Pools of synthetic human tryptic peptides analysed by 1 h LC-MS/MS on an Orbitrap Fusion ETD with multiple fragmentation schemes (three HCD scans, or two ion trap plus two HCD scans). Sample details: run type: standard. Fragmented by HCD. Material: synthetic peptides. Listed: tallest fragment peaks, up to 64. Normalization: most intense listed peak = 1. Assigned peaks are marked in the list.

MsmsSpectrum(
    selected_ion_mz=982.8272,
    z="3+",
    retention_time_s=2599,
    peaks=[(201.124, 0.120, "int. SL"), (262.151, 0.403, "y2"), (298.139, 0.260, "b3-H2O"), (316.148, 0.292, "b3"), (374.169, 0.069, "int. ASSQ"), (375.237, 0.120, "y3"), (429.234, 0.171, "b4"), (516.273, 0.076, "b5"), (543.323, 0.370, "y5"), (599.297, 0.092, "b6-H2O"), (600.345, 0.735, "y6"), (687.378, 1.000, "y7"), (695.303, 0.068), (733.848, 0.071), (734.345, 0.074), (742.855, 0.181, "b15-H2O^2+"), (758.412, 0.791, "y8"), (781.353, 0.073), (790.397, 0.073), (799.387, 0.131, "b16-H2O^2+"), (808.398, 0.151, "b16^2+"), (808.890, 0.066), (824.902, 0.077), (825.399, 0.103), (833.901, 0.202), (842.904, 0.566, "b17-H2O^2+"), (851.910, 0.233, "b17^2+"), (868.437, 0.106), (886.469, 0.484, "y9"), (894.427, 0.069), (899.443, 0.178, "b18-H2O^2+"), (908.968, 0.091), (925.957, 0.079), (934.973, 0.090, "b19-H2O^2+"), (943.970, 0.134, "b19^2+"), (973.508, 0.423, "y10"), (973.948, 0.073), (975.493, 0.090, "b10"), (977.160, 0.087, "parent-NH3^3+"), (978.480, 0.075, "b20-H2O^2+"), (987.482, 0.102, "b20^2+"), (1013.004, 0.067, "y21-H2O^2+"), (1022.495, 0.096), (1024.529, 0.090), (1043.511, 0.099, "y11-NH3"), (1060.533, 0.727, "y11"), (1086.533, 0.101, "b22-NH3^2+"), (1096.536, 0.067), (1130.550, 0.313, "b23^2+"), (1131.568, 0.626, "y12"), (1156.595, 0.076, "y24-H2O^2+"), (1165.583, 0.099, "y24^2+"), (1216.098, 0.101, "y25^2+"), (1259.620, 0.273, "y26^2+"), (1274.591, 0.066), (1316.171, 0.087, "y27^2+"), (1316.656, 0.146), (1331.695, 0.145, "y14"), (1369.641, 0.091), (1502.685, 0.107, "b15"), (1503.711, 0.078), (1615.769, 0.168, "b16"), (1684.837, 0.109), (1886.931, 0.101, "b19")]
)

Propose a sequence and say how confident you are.
1. DSLLSTSSLASHDSTLSLASSQASGPALSR (confident)